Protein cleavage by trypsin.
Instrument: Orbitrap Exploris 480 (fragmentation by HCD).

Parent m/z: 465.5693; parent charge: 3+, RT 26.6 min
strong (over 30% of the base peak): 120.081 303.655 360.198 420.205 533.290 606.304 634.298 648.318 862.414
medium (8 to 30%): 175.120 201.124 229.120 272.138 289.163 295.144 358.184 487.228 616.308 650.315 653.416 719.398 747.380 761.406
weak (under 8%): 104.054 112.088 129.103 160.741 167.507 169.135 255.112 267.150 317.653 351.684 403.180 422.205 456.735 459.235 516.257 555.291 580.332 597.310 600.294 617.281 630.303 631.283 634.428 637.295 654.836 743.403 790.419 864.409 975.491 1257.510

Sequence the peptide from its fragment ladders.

Since the precursor at m/z 465.5693 has charge 3+, its neutral mass is 1393.686 Da.

y ladder as read from the C-terminus, with water plus a proton (19.018) as the base:
y1 175.120: +156.102 = R
y2 289.163: +114.043 = N
y3 420.205: +131.042 = M
y4 533.290: +113.085 = L/I
y5 648.318: +115.028 = D
y6 761.406: +113.088 = L/I
Difference between MH+ and the last y ion: 633.29 = a stretch that the mass alone does not identify

The b series is read from the N-terminus and starts from a proton (1.007):
b? 358.184: +357.177 = a stretch that the mass alone does not identify
b? 487.228: +129.044 = E
b? 634.298: +147.070 = F
b? 747.380: +113.082 = L/I
b? 862.414: +115.034 = D
b? 975.491: +113.077 = L/I
From the last b ion to the whole peptide (MH+, less water): 401.19 = a stretch that the mass alone does not identify

Sequence with mass gaps: [357.177]EFLDLMNR. Mass does not tell L from I, so L stands for either.

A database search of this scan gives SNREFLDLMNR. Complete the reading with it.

Gap 357.177 -> SNR (357.176)
Whole peptide: calculated 1393.677 Da, measured 1393.686.

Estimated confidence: confident
Fragment matches:
104.054 imm(M)
112.088 imm(R-17)
120.081 imm(F)
175.120 y1
201.124 internal LD-28
229.120 internal LD
267.150 y4(2+)
272.138 y2-17
289.163 y2
317.653 b5(2+)
358.184 b3
403.180 y3-17
420.205 y3
459.235 a4
487.228 b4
516.257 y4-17
533.290 y4
597.310 y9(2+)
606.304 a5
630.303 y5-18
631.283 y5-17
634.298 b5
648.318 y5
747.380 b6
761.406 y6
862.414 b7
975.491 b8